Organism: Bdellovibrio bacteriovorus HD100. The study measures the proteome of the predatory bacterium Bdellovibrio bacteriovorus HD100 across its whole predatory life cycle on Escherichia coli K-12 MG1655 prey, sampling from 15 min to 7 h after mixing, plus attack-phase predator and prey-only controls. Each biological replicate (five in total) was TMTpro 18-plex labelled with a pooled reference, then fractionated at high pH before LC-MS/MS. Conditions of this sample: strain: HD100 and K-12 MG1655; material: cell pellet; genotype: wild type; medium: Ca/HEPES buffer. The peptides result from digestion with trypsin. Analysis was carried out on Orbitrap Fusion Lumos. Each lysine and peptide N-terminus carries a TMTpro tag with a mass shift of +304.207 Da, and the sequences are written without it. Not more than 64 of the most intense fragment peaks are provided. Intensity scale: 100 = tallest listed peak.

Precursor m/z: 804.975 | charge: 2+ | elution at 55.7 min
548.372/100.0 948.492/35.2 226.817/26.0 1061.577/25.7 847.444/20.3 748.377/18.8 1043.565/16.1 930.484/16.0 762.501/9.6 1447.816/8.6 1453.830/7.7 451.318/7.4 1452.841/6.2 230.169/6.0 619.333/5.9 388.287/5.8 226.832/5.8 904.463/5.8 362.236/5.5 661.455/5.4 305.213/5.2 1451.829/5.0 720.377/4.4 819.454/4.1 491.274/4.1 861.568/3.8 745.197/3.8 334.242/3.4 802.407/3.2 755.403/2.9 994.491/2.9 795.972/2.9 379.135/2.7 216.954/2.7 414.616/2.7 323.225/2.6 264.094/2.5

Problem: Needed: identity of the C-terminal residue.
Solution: K = lysine.

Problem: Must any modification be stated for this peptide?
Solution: No, none.

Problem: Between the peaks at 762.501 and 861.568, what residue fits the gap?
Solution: Taking the difference yields 99.067, in agreement with valine (V), residue mass 99.068.

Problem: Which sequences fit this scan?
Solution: GEQEVTIPK (very strong)

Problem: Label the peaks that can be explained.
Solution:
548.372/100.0[y2] 948.492/35.2[b6] 226.817/26.0[?] 1061.577/25.7[b7] 847.444/20.3[b5] 748.377/18.8[b4] 1043.565/16.1[b7-H2O] 930.484/16.0[b6-H2O] 762.501/9.6[y4] 1447.816/8.6[?] 1453.830/7.7[?] 451.318/7.4[y1] 1452.841/6.2[?] 230.169/6.0[?] 619.333/5.9[b3] 388.287/5.8[?] 226.832/5.8[?] 904.463/5.8[?] 362.236/5.5[b1] 661.455/5.4[y3] 305.213/5.2[cleaved tag] 1451.829/5.0[?] 720.377/4.4[a4] 819.454/4.1[a5] 491.274/4.1[b2] 861.568/3.8[y5] 745.197/3.8[?] 334.242/3.4[a1] 802.407/3.2[?] 755.403/2.9[?] 994.491/2.9[?] 795.972/2.9[p-H2O^2+] 379.135/2.7[?] 216.954/2.7[?] 414.616/2.7[?] 323.225/2.6[?] 264.094/2.5[?]

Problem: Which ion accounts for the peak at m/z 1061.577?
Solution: The peak at m/z 1061.577 is the ion b7, which here means the first 7 residues (GEQEVTI), charge 1+.

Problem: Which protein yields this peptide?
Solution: tRNA pseudouridine synthase B (truB, Q6MMS4), residues 139 to 147.